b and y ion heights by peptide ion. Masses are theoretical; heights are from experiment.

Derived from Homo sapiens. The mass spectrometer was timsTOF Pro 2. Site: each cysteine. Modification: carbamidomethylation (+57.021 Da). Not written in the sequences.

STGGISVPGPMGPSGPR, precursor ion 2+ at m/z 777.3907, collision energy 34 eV
mass_to_charge:303.130, int:279, annotation:b4
mass_to_charge:416.214, int:267, annotation:b5
mass_to_charge:416.225, int:248, annotation:y4
mass_to_charge:503.246, int:244, annotation:b6
mass_to_charge:513.278, int:376, annotation:y5
mass_to_charge:570.299, int:271, annotation:y6
mass_to_charge:602.314, int:372, annotation:b7
mass_to_charge:701.340, int:314, annotation:y7
mass_to_charge:798.393, int:294, annotation:y8
mass_to_charge:855.414, int:213, annotation:y9
mass_to_charge:952.467, int:999, annotation:y10
mass_to_charge:984.482, int:240, annotation:b11
mass_to_charge:1041.503, int:105, annotation:b12
mass_to_charge:1051.535, int:275, annotation:y11
mass_to_charge:1138.556, int:151, annotation:b13
mass_to_charge:1138.567, int:325, annotation:y12

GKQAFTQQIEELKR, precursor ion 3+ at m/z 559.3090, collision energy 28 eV
mass_to_charge:314.182, int:340, annotation:b3
mass_to_charge:394.237, int:999, annotation:y6^2
mass_to_charge:416.298, int:139, annotation:y3
mass_to_charge:532.288, int:534, annotation:b5
mass_to_charge:545.341, int:513, annotation:y4
mass_to_charge:572.820, int:590, annotation:y9^2
mass_to_charge:674.383, int:451, annotation:y5
mass_to_charge:681.872, int:381, annotation:y11^2
mass_to_charge:745.902, int:500, annotation:y12^2
mass_to_charge:751.404, int:298, annotation:b13^2
mass_to_charge:761.394, int:555, annotation:b7
mass_to_charge:787.467, int:541, annotation:y6
mass_to_charge:889.453, int:160, annotation:b8
mass_to_charge:915.526, int:347, annotation:y7
mass_to_charge:1002.537, int:354, annotation:b9
mass_to_charge:1043.584, int:389, annotation:y8

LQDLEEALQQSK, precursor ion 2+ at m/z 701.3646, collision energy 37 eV
mass_to_charge:234.145, int:166, annotation:y2
mass_to_charge:242.150, int:373, annotation:b2
mass_to_charge:357.177, int:378, annotation:b3
mass_to_charge:470.261, int:347, annotation:b4
mass_to_charge:490.262, int:419, annotation:y4
mass_to_charge:599.304, int:432, annotation:b5
mass_to_charge:603.346, int:612, annotation:y5
mass_to_charge:674.383, int:378, annotation:y6
mass_to_charge:799.383, int:391, annotation:b7
mass_to_charge:803.426, int:999, annotation:y7
mass_to_charge:912.467, int:419, annotation:b8
mass_to_charge:932.468, int:724, annotation:y8
mass_to_charge:1045.552, int:671, annotation:y9
mass_to_charge:1160.579, int:283, annotation:y10

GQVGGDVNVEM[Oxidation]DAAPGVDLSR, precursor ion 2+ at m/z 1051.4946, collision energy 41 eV
mass_to_charge:375.235, int:653, annotation:y3
mass_to_charge:490.262, int:717, annotation:y4
mass_to_charge:727.337, int:999, annotation:b8
mass_to_charge:743.405, int:935, annotation:y7
mass_to_charge:814.442, int:525, annotation:y8
mass_to_charge:826.405, int:371, annotation:b9
mass_to_charge:885.479, int:819, annotation:y9
mass_to_charge:1000.506, int:615, annotation:y10
mass_to_charge:1102.483, int:871, annotation:b11
mass_to_charge:1147.541, int:730, annotation:y11
mass_to_charge:1217.510, int:166, annotation:b12
mass_to_charge:1276.584, int:269, annotation:y12
mass_to_charge:1359.584, int:781, annotation:b14
mass_to_charge:1489.695, int:500, annotation:y14

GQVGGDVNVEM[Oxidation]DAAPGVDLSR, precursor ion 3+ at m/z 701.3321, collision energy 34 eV
mass_to_charge:285.156, int:208, annotation:b3
mass_to_charge:372.206, int:401, annotation:y7^2
mass_to_charge:375.235, int:84, annotation:y3
mass_to_charge:490.262, int:202, annotation:y4
mass_to_charge:514.226, int:132, annotation:b6
mass_to_charge:613.294, int:264, annotation:b7
mass_to_charge:646.352, int:132, annotation:y6
mass_to_charge:727.337, int:62, annotation:b8
mass_to_charge:743.405, int:999, annotation:y7
mass_to_charge:745.351, int:230, annotation:y14^2
mass_to_charge:814.442, int:182, annotation:y8
mass_to_charge:826.405, int:174, annotation:b9
mass_to_charge:852.399, int:177, annotation:y16^2
mass_to_charge:885.479, int:222, annotation:y9
mass_to_charge:955.448, int:166, annotation:b10
mass_to_charge:1000.506, int:121, annotation:y10
mass_to_charge:1102.483, int:219, annotation:b11
mass_to_charge:1276.584, int:135, annotation:y12
mass_to_charge:1359.584, int:152, annotation:b14

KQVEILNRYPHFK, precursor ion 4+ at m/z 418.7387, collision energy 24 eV
mass_to_charge:294.181, int:621, annotation:y2
mass_to_charge:356.229, int:423, annotation:b3
mass_to_charge:413.245, int:576, annotation:b7^2
mass_to_charge:431.240, int:405, annotation:y3
mass_to_charge:481.254, int:999, annotation:y7^2
mass_to_charge:485.272, int:423, annotation:b4
mass_to_charge:528.293, int:495, annotation:y4
mass_to_charge:537.796, int:504, annotation:y8^2
mass_to_charge:594.338, int:522, annotation:y9^2
mass_to_charge:598.356, int:243, annotation:b5
mass_to_charge:658.859, int:666, annotation:y10^2
mass_to_charge:691.356, int:333, annotation:y5
mass_to_charge:708.393, int:126, annotation:y11^2
mass_to_charge:825.483, int:432, annotation:b7

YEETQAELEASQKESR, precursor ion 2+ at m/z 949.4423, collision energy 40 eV
mass_to_charge:422.156, int:804, annotation:b3
mass_to_charge:519.289, int:428, annotation:y4
mass_to_charge:651.262, int:999, annotation:b5
mass_to_charge:734.379, int:506, annotation:y6
mass_to_charge:805.416, int:454, annotation:y7
mass_to_charge:851.342, int:661, annotation:b7
mass_to_charge:934.459, int:584, annotation:y8
mass_to_charge:964.426, int:830, annotation:b8
mass_to_charge:1164.505, int:908, annotation:b10
mass_to_charge:1176.585, int:402, annotation:y10
mass_to_charge:1247.623, int:597, annotation:y11
mass_to_charge:1379.596, int:454, annotation:b12
mass_to_charge:1476.729, int:830, annotation:y13

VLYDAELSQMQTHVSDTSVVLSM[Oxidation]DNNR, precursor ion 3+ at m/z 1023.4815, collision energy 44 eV
mass_to_charge:289.162, int:472, annotation:y2
mass_to_charge:376.223, int:486, annotation:b3
mass_to_charge:403.205, int:180, annotation:y3
mass_to_charge:433.195, int:534, annotation:y7^2
mass_to_charge:482.729, int:611, annotation:y8^2
mass_to_charge:491.250, int:333, annotation:b4
mass_to_charge:518.232, int:395, annotation:y4
mass_to_charge:562.287, int:333, annotation:b5
mass_to_charge:665.267, int:243, annotation:y5
mass_to_charge:691.330, int:721, annotation:b6
mass_to_charge:752.299, int:305, annotation:y6
mass_to_charge:804.414, int:243, annotation:b7
mass_to_charge:845.397, int:618, annotation:y15^2
mass_to_charge:865.383, int:486, annotation:y7
mass_to_charge:891.446, int:257, annotation:b8
mass_to_charge:895.921, int:416, annotation:y16^2
mass_to_charge:959.946, int:451, annotation:b17^2
mass_to_charge:959.950, int:680, annotation:y17^2
mass_to_charge:964.452, int:423, annotation:y8
mass_to_charge:1003.462, int:430, annotation:b18^2
mass_to_charge:1019.504, int:611, annotation:b9
mass_to_charge:1025.470, int:486, annotation:y18^2
mass_to_charge:1063.520, int:257, annotation:y9
mass_to_charge:1089.499, int:402, annotation:y19^2
mass_to_charge:1102.531, int:354, annotation:b20^2
mass_to_charge:1133.015, int:597, annotation:y20^2
mass_to_charge:1150.545, int:111, annotation:b10
mass_to_charge:1150.552, int:146, annotation:y10
mass_to_charge:1189.557, int:312, annotation:y21^2
mass_to_charge:1202.589, int:652, annotation:b22^2
mass_to_charge:1254.079, int:493, annotation:y22^2
mass_to_charge:1278.604, int:76, annotation:b11
mass_to_charge:1289.597, int:603, annotation:y23^2
mass_to_charge:1347.111, int:999, annotation:y24^2
mass_to_charge:1390.641, int:305, annotation:b25^2
mass_to_charge:1428.642, int:458, annotation:y25^2
mass_to_charge:1453.659, int:416, annotation:y13